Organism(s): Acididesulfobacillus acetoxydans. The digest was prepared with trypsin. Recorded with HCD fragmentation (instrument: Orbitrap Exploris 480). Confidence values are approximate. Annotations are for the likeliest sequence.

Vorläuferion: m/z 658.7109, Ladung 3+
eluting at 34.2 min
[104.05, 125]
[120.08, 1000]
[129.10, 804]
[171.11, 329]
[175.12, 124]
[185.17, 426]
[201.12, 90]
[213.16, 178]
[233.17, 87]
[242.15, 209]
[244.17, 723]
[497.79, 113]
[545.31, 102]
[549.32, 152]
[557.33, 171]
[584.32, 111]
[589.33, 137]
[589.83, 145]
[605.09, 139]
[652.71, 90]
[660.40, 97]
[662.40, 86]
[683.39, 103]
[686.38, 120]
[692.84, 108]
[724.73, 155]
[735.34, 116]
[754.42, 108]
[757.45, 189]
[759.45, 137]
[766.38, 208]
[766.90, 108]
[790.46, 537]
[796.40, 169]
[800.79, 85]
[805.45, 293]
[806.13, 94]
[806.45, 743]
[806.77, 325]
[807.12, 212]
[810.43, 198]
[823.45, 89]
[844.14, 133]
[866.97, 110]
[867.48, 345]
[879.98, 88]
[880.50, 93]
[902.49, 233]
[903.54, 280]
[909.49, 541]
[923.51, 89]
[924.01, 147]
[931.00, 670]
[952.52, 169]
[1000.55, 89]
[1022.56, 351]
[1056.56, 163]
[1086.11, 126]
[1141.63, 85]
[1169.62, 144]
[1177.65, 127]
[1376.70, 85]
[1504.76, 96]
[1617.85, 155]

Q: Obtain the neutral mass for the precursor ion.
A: 1973.111 Da, calculated as (m/z − 1.00728) × 3.

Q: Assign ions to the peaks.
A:
mz,ion
175.12,y_1
549.32,y_5
662.40,y_6
790.46,y_8
903.54,y_9
823.45,y_15^2+
879.98,y_16^2+
923.51,y_17^2+
686.38,b_6
584.32,b_10-NH3^2+
652.71,precursor-H2O^3+
120.08,Imm-F
924.01,y_17^2+ 13C

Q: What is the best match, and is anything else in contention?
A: KSLEEVEQKLGALGLGFR
Reliability: confident

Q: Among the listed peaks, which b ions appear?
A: b6.

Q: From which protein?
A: DNA-directed RNA polymerase subunit alpha (rpoA, A0A8S0W1Z5), residues 294 to 311.

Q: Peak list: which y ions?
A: y1, y5, y6, y8, y9, y15, y16 and y17.